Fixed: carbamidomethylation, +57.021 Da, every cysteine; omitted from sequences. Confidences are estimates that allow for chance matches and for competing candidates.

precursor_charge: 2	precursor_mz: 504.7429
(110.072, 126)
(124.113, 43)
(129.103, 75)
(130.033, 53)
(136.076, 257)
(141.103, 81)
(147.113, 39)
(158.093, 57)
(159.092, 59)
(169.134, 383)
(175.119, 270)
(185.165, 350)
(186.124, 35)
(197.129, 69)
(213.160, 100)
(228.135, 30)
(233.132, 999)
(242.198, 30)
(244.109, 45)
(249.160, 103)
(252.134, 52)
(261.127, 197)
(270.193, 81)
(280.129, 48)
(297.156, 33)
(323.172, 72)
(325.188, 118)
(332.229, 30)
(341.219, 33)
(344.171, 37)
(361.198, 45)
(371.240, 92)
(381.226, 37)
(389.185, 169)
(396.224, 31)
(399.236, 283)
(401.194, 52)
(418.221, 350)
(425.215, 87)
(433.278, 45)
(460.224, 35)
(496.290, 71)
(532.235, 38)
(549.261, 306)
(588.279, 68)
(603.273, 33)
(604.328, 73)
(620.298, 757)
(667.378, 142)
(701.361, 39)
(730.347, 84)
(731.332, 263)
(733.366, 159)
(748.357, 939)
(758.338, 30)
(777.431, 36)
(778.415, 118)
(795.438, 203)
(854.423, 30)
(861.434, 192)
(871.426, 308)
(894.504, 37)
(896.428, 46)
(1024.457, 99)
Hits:
1) M(ox)LQAMGWR - 0.99
Modifications: oxidation on M1
Formula: C43H69N13O11S2
Theoretical neutral mass: 1007.4681 Da
Backbone bonds with an ion: 7 of 7
Ion assignments: 233.132 [a(2)]; 748.357 [y(6)]; 620.298 [y(5)]; 418.221 [y(3)]; 549.261 [y(4)]; 175.119 [y(1)]; 731.332 [y(6)-17]; 261.127 [b(2)]; 861.434 [y(7)]; 389.185 [b(3)]; 325.188 [b(3)-64]; 197.129 [b(2)-64]; 159.092 [W immonium]; 158.093 [y(1)-17]; 401.194 [y(3)-17]; 361.198 [y(2)]; 244.109 [internal GW]; 532.235 [y(4)-17]; 344.171 [y(2)-17]; 460.224 [b(4)]; 603.273 [y(5)-17]; 396.224 [b(4)-64]

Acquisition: This sample is of Homo sapiens origin. Recorded for this sample: strain: HEK293T; material: cells; method: Q Exactive, data-dependent MS/MS. For digestion, trypsin was used. Fragmented using HCD.